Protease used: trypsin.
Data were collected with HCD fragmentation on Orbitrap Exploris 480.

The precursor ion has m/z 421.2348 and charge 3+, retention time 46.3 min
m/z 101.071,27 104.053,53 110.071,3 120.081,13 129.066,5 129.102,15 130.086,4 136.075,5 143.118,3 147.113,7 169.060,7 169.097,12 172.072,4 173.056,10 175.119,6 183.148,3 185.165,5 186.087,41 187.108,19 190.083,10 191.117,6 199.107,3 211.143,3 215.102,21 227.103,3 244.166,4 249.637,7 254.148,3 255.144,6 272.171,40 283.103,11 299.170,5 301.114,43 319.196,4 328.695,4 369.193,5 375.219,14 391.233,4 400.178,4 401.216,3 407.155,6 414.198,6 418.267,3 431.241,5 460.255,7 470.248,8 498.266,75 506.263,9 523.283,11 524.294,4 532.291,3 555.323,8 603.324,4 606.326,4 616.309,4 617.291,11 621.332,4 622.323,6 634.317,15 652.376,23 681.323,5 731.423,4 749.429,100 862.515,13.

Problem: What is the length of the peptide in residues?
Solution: Its length is 12 residues.

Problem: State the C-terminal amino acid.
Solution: K, that is, lysine.

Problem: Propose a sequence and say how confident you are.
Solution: VDGQLPPHVTAK
Confidence: 0.99

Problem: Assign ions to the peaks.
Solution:
- 749.43: y7+
- 301.11: int DGQ
- 101.07: immonium Q
- 652.38: y6+
- 215.10: b2+
- 187.11: a2+
- 129.10: y1-H2O+
- 375.22: y7++
- 862.52: y8+
- 555.32: y5+
- 147.11: y1+
- 414.20: int DGQL
- 299.17: int GQL
- 431.24: int PPHV
- 731.42: y7-H2O+
- 524.29: y10++
- 603.32: int PPHVTA
- 400.18: b4+
- 319.20: y3+
- 130.09: y1-NH3+
- 418.27: y4+
- 110.07: immonium H
- 532.29: int PPHVT

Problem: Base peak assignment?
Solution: For m/z 749.429, the assignment is y7+: the last 7 residues (PPHVTAK), charge 1+.

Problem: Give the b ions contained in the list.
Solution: b2 and b4.

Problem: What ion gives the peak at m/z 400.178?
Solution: The ion b4+ accounts for m/z 400.178: the first 4 residues (VDGQ), charge 1+.

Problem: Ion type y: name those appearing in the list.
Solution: y1, y3, y4, y5, y6, y7, y8 and y10.